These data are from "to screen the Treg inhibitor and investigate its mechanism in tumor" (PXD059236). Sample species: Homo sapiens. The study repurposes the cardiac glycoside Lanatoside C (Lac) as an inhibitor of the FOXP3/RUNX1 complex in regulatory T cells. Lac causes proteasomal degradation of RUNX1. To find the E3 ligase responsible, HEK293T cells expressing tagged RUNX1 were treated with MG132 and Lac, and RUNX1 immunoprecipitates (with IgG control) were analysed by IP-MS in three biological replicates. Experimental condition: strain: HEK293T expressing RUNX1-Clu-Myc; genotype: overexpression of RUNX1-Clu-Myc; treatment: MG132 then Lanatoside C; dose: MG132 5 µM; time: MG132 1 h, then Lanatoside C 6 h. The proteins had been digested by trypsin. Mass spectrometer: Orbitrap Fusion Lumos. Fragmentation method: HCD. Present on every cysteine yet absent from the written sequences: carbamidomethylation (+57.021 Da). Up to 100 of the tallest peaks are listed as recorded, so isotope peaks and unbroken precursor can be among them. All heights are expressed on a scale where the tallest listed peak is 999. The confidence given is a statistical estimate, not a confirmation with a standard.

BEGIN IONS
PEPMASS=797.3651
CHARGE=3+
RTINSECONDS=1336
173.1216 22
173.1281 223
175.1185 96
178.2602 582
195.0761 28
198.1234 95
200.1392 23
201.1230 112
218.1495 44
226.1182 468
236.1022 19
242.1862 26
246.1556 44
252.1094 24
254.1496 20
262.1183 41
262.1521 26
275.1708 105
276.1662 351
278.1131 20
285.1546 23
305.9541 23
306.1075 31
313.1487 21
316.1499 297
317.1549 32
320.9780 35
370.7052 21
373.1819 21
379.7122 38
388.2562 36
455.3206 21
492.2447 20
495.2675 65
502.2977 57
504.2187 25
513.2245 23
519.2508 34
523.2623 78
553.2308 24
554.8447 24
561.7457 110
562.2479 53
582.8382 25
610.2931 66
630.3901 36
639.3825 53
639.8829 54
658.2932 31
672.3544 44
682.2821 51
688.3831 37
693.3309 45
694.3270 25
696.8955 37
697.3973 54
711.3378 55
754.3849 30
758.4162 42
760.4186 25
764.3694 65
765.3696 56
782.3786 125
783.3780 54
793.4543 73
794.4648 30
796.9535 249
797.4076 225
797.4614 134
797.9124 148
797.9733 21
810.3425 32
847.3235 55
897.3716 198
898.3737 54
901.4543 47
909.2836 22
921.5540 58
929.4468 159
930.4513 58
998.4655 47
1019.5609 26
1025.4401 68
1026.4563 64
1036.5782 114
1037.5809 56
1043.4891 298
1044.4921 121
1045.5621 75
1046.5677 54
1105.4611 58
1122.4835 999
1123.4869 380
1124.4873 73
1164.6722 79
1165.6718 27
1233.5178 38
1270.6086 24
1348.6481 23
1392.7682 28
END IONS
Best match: ASLNHSTAFNPQPQSQM(+31.99)QDTR
Estimated probability: 0.90
Other contenders: none close
Modifications: dioxidation on M17
Error: +0.7 ppm
Share of listed intensity explained: 58%
Backbone bonds with an ion: 14 of 20
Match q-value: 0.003
Peaks accounted for: internal SL-CO (173.13), y1 (175.12), internal PQ-CO (198.12), internal SL (201.12), internal PQ (226.12), internal NH (252.11), b3-H2O (254.15), internal FN (262.12), y2 (276.17), internal PQS (313.15), y3-H2O (373.18), a5 (495.27), y8-H2O++ (504.22), y8++ (513.22), y4 (519.25), b5 (523.26), y9-NH3++ (553.23), y9++ (561.75), y9++ isotope (562.25), b6 (610.29), y5 (682.28), b7-H2O (693.33), b7 (711.34), a8 (754.38), b8-H2O (764.37), b8-H2O isotope (765.37), b8 (782.38), b8 isotope (783.38), y6 (810.34), y7 (897.37), y7 isotope (898.37), a9 (901.45), b9 (929.45), b9 isotope (930.45), y8 (1025.44), b10-NH3 (1026.46), b10 (1043.49), b10 isotope (1044.49), y9-NH3 (1105.46), y9 (1122.48), y9 isotope (1123.49), y9 2nd isotope (1124.49), y10-NH3 (1233.52)